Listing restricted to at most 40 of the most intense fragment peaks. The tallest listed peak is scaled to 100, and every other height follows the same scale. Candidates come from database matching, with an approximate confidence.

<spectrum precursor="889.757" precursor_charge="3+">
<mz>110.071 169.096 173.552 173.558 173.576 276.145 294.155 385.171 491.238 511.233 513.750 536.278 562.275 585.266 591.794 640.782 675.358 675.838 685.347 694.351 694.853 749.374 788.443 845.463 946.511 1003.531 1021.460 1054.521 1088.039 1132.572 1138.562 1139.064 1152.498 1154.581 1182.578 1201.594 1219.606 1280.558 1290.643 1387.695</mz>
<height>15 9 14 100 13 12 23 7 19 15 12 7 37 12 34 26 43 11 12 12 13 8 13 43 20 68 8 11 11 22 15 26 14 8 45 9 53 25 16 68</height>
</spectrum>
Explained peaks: 1003.531 -> y11 | 1387.695 -> y15 | 1219.606 -> y13 | 1182.578 -> b11-98 | 675.358 -> y7 | 845.463 -> y9 | 562.275 -> y6 | 591.794 -> b11-98(2+) | 640.782 -> b11(2+) | 1139.064 -> y23-98(2+) M+1 | 1280.558 -> b11 | 294.155 -> b3 | 1132.572 -> y12 | 946.511 -> y10 | 491.238 -> y5 | 1290.643 -> y14 | 511.233 -> b9(2+) | 1138.562 -> y23-98(2+) | 110.071 -> imm. H | 1152.498 -> b10 | 788.443 -> y8 | 694.853 -> y15(2+) M+1 | 685.347 -> y15-18(2+) | 276.145 -> b3-18 | 694.351 -> y15(2+) | 675.838 -> b13-98(2+) | 1088.039 -> y22-98(2+) | 1054.521 -> b10-98 | 169.096 -> int(PA) | 1201.594 -> y13-18 | 1021.460 -> b9 | 749.374 -> y16-18(2+) | 385.171 -> int(PASE)
Possible sequences:
- GVHTGS(ph)RVFMQPASEGTGIIAGGAMR: high, 90%
- GVHT(ph)GSRVFMQPASEGTGIIAGGAMR: very low, 10%
Same sequence; the site is what is uncertain.
Share of listed intensity explained: 82%
Backbone bonds with an ion: 14 of 25
Precursor neutral mass: 2666.249 Da
Order taken from the database: G1-H3, T4-F9, G22-R26

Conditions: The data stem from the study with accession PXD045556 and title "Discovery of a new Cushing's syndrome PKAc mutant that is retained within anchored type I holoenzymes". The study covers Escherichia coli and Homo sapiens. Sample details: material: purified recombinant PKA catalytic subunit; genotype: PKAc W196G; method: nano-LC C18, Orbitrap Fusion, HCD DDA.